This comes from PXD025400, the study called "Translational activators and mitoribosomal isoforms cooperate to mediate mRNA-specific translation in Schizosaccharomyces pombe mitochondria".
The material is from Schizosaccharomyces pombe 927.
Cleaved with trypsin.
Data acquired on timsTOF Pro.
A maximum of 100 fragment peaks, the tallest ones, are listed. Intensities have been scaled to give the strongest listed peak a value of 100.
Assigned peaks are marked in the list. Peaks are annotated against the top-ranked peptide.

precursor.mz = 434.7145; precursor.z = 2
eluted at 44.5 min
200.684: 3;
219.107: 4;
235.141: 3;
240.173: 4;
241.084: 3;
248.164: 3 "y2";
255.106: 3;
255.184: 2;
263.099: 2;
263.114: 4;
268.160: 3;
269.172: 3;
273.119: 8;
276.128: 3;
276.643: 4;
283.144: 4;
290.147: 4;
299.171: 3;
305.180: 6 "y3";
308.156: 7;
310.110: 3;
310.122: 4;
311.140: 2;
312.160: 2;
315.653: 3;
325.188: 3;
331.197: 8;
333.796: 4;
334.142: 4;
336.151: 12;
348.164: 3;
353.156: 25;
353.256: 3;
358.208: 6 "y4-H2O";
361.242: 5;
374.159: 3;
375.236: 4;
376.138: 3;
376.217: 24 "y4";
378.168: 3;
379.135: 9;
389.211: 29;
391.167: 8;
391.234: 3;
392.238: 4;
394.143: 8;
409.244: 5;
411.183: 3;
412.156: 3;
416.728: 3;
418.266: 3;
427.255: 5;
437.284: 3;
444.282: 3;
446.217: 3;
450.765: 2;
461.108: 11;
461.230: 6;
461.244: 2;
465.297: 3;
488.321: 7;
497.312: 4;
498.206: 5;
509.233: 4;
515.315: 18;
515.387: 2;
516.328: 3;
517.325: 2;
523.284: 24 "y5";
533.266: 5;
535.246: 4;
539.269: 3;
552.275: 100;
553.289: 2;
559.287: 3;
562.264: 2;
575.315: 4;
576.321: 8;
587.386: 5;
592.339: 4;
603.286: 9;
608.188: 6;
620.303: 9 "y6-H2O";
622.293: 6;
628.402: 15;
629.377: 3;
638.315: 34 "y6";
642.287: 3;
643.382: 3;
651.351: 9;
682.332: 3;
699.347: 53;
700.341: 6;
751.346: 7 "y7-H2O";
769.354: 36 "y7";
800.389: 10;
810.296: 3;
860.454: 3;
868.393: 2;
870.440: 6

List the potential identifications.
1. VMDFAGTK (99%)

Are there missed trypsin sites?
None were missed.